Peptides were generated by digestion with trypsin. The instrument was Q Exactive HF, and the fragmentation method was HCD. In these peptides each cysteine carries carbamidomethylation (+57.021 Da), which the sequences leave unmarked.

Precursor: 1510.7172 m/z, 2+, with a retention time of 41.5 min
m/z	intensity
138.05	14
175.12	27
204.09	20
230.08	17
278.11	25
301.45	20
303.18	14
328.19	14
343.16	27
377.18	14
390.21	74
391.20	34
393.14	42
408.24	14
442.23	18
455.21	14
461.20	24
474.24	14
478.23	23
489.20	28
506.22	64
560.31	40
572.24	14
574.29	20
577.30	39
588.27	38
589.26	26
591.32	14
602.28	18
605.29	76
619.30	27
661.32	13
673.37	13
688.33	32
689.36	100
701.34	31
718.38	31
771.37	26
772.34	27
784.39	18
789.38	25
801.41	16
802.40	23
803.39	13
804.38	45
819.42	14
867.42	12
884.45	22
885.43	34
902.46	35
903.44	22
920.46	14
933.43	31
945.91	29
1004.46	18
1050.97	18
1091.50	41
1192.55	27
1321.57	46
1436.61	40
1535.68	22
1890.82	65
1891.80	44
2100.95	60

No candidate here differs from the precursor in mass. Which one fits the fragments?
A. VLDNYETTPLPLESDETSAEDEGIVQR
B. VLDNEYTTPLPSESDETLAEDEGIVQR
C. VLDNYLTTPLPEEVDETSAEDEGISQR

VLDNYLTTPLPEEVDETSAEDEGISQR, choice C. Matched ions (b and y): 6 for A, 4 for B and 23 for C.

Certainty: very strong, 99%
Peak identities: y1 at 175.12 | y2 at 303.18 | y3 at 390.21 | y5 at 560.31 | y6 at 689.36 | y7 at 804.38 | y8 at 933.43 | y9 at 1004.46 | y10 at 1091.50 | y11 at 1192.55 | y12 at 1321.57 | y13 at 1436.61 | y14 at 1535.68 | y17 at 1890.82 | y17++ at 945.91 | y19 at 2100.95 | y19++ at 1050.97 | b3 at 328.19 | b4 at 442.23 | b5 at 605.29 | b6 at 718.38 | b7 at 819.42 | b8 at 920.46 | b5-NH3 at 588.27 | b6-NH3 at 701.34 | b7-H2O at 801.41 | b7-NH3 at 802.40 | b8-H2O at 902.46 | b8-NH3 at 903.44 | internal DN at 230.08 | internal NY at 278.11 | internal LDN at 343.16 | internal NYL at 391.20 | internal DNY at 393.14 | internal PEEV at 455.21 | internal LDNY at 506.22